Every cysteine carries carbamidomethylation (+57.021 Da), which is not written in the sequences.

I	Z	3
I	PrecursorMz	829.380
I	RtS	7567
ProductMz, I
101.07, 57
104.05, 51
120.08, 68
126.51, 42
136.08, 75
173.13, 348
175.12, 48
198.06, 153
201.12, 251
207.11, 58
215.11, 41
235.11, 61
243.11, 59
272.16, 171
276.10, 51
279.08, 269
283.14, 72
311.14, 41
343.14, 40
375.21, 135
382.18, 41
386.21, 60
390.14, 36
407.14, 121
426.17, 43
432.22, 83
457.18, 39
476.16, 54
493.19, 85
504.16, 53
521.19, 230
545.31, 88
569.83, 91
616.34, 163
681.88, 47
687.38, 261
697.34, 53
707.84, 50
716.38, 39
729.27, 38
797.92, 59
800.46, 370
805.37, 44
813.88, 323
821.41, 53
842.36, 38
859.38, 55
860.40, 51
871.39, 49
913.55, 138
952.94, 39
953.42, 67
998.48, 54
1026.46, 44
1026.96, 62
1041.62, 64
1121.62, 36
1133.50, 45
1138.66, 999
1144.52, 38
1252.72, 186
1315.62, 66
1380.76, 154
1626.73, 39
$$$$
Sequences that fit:
1. TVAYFYDPDVGNFHYGAGHPMK, very strong, 99%
PTMs: none
Cleavages seen: 11 of 21
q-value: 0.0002
Order taken from the database: T1-V2, D7-D9, G11-N12, F13-H14, G16-H19, P20-K22
Peaks accounted for:
375.21: y3
697.34: y7
860.40: y8
1144.52: y10
1315.62: y12
707.84: y13 2+
871.39: y16 2+
952.94: y17 2+
1026.46: y18 2+
201.12: b2
272.16: b3
1626.73: b14
805.37: y15-NH3 2+
173.13: a2
382.18: internal AYF
426.17: internal FYD
104.05: Imm-M
120.08: Imm-F
136.08: Imm-Y
1026.96: y18 2+ 13C

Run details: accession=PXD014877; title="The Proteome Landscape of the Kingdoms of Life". Conditions of this sample: organism: Gallus gallus; fraction: high-pH fraction 7. Protease for the digest: trypsin. Setup: Q Exactive, HCD.